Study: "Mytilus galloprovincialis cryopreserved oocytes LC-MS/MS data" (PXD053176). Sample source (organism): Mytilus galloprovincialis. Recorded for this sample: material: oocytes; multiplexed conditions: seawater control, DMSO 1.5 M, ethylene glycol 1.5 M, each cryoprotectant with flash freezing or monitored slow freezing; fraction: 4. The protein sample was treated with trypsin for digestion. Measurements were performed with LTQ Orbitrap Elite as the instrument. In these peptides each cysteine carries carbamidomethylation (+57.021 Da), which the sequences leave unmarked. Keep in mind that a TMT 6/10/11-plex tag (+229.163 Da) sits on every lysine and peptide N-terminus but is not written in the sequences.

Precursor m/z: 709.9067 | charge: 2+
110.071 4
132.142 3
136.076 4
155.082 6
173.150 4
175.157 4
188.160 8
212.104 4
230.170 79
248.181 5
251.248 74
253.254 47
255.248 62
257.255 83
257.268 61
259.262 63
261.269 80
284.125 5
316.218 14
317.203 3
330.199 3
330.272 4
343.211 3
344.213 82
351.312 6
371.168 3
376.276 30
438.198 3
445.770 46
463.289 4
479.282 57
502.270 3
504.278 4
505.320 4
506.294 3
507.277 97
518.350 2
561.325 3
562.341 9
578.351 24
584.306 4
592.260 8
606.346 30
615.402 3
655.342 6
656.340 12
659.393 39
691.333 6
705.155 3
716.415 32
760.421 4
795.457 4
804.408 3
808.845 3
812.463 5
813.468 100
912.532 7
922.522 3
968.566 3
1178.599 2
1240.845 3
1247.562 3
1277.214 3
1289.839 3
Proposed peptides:
1. NYVPGPGEK (very strong, 99%)
Calculated monoisotopic mass: 1417.7971 Da
Matched intensity: 49%
Backbone bonds with an ion: 8 of 8
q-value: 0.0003
Organism: Mytilus galloprovincialis
Neutral mass: 1417.799 Da
Fragment ions:
110.071 4 ?
132.142 3 ?
136.076 4 imm Y
155.082 6 int(PG)
173.150 4 ?
175.157 4 ?
188.160 8 ?
212.104 4 int(GPG)
230.170 79 cleaved tag
248.181 5 ?
251.248 74 ?
253.254 47 ?
255.248 62 ?
257.255 83 ?
257.268 61 ?
259.262 63 ?
261.269 80 ?
284.125 5 int(PGE)
316.218 14 a1
317.203 3 ?
330.199 3 y4++
330.272 4 ?
343.211 3 ?
344.213 82 b1
351.312 6 ?
371.168 3 ?
376.276 30 y1
438.198 3 int(PGPGE)
445.770 46 ?
463.289 4 ?
479.282 57 a2
502.270 3 ?
504.278 4 ?
505.320 4 y2
506.294 3 ?
507.277 97 b2
518.350 2 ?
561.325 3 ?
562.341 9 y3
578.351 24 a3
584.306 4 ?
592.260 8 ?
606.346 30 b3
615.402 3 ?
655.342 6 ?
656.340 12 ?
659.393 39 y4
691.333 6 ?
705.155 3 ?
716.415 32 y5
760.421 4 b5
795.457 4 y6-H2O
804.408 3 ?
808.845 3 ?
812.463 5 ?
813.468 100 y6
912.532 7 y7
922.522 3 ?
968.566 3 ?
1178.599 2 ?
1240.845 3 ?
1247.562 3 ?
1277.214 3 ?
1289.839 3 ?